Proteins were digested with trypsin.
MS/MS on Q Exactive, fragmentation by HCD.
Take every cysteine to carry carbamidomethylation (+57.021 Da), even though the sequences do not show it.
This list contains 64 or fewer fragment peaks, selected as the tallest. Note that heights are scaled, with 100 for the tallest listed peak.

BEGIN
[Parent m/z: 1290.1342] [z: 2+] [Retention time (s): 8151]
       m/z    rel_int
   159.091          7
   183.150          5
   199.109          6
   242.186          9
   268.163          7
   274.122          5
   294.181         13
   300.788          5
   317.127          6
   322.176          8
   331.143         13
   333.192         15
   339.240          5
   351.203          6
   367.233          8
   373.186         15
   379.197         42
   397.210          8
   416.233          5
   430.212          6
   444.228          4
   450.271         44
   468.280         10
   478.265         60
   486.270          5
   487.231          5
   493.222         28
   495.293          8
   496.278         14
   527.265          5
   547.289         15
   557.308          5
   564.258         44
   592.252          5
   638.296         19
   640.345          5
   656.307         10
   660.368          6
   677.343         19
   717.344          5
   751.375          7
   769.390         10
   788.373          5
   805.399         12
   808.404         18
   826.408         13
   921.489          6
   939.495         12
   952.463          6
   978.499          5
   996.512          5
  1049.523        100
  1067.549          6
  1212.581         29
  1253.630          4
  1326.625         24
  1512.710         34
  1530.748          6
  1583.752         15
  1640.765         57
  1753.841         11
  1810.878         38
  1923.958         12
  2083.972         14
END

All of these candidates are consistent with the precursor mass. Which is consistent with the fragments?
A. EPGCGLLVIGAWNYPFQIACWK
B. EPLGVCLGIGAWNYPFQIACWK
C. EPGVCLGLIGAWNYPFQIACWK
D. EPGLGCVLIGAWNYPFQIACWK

B, sequence EPLGVCLGIGAWNYPFQIACWK. How many b and y ions does each candidate match? 19 for A, 26 for B, 21 for C and 20 for D.

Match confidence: confident, 99%
Fragment ions: immonium W (159.09), a(2) (199.11), int PLG (268.16), int CL (274.12), int GVC (317.13), b(3)-H2O (322.18), int CLG (331.14), y(2) (333.19), int PLGV (367.23), int PFQ (373.19), b(4)-H2O (379.20), b(4) (397.21), int LGVC (430.21), int CLGI (444.23), a(5) (468.28), b(5)-H2O (478.27), int PFQI (486.27), y(3) (493.22), b(5) (496.28), int PLGVC (527.27), int PFQIA (557.31), y(4) (564.26), b(6)-H2O (638.30), int PLGVCL (640.35), b(6) (656.31), y(5) (677.34), b(7)-H2O (751.38), b(7) (769.39), y(6)-NH3 (788.37), y(6) (805.40), b(8)-H2O (808.40), b(8) (826.41), b(9)-H2O (921.49), b(9) (939.50), y(7) (952.46), b(10)-H2O (978.50), b(10) (996.51), y(8) (1049.52), b(11) (1067.55), y(9) (1212.58), b(12) (1253.63), y(10) (1326.63), y(11) (1512.71), b(14) (1530.75), y(12) (1583.75), y(13) (1640.77), y(14) (1753.84), y(15) (1810.88), y(16) (1923.96), y(17) (2083.97)